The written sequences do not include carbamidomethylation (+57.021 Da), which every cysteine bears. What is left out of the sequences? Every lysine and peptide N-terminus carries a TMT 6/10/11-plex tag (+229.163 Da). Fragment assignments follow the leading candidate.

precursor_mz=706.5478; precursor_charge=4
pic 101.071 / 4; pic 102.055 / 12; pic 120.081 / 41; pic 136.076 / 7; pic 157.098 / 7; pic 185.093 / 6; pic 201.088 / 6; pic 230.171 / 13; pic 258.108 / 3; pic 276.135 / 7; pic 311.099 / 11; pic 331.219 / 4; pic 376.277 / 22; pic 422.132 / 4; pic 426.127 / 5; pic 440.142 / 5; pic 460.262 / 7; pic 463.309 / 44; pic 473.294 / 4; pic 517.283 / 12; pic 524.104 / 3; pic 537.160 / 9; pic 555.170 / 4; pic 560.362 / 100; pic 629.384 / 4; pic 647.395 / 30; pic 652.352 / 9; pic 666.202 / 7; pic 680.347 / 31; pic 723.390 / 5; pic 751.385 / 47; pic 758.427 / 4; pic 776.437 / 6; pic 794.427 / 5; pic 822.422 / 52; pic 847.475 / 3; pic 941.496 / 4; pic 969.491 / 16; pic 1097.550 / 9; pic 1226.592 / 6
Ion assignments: 376.277: y(1) +K, 463.309: y(2) +S, 560.362: y(3) +P, 647.395: y(4) +S, 776.437: y(5) +E, 847.475: y(6) +A, 331.219: b(1) +T, 460.262: b(2) +E, 517.283: b(3) +G, 680.347: b(4) +Y, 751.385: b(5) +A, 822.422: b(6) +A, 969.491: b(7) +F, 1097.550: b(8) +Q, 1226.592: b(9) +E, 629.384: y(4)-H2O, 758.427: y(5)-H2O, 652.352: a(4), 723.390: a(5), 794.427: a(6), 941.496: a(7), 157.098: int(SP-CO), 185.093: int(SP), 201.088: int(EA), 258.108: int(QE), 276.135: int(FQ), 101.071: immonium Q, 102.055: immonium E, 120.081: immonium F, 136.076: immonium Y, 230.171: intact tag
Peptide: TEGYAAFQEDS[Phospho]S[Phospho]GDEAESPSK, probability 99%
Elemental formula: C107[13C]8H175N25[15N]2O51P2; Calculated mass: 2822.1615 Da; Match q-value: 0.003; Source protein: RalA-binding protein 1 (RALBP1, Q15311); Residues: 82-102

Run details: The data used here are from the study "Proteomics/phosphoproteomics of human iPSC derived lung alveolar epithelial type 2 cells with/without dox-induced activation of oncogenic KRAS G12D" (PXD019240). Taxonomy: Homo sapiens. Proteolysis: trypsin. Acquisition instrument: Q Exactive HF-X. Multiply charged fragments may be listed at their singly charged m/z, since the data were charge-deconvoluted.